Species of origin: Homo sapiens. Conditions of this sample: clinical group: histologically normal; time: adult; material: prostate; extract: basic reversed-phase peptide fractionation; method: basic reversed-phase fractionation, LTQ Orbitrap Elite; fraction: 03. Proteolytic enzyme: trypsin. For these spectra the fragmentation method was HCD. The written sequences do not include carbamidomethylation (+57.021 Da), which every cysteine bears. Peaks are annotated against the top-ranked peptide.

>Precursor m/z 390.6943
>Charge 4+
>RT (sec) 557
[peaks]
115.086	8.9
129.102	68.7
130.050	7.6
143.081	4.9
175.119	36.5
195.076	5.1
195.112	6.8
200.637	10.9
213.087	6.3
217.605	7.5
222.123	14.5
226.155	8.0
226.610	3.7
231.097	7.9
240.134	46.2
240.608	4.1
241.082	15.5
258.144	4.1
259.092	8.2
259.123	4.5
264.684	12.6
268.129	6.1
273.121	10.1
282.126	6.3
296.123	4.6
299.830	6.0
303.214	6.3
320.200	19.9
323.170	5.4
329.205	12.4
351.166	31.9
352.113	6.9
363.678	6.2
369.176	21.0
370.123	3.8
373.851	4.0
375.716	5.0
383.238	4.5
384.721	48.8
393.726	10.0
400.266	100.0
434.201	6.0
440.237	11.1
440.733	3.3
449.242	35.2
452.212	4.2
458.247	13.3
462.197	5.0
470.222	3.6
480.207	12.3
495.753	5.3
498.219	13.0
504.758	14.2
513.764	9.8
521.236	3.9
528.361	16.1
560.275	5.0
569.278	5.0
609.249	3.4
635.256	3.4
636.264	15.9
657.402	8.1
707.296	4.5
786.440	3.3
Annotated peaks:
y1: 175.119
y3++: 200.637
int KP: 226.155
int EE-CO: 231.097
b2-H2O: 240.134
int EE-H2O: 241.082
b2: 258.144
int EE: 259.092
y4++: 264.684
y2: 303.214
y5-H2O++: 320.200
y5++: 329.205
b3-H2O: 369.176
y3-NH3: 383.238
y6-H2O++: 384.721
y6++: 393.726
y3: 400.266
y7-H2O++: 449.242
y7++: 458.247
b4-H2O: 498.219
y8-H2O++: 513.764
y4: 528.361
y5: 657.402
y6: 786.440
Proposed peptide: EKEEEEEEKPKR, 0.99
PTMs: none | Chemical formula: C64H106N18O27 | Bonds covered: 8 of 11 | From protein: Caldesmon (CALD1, Q05682) | Location: 189-200 | Precursor neutral mass: 1558.748 Da | Order taken from the database: E1-K2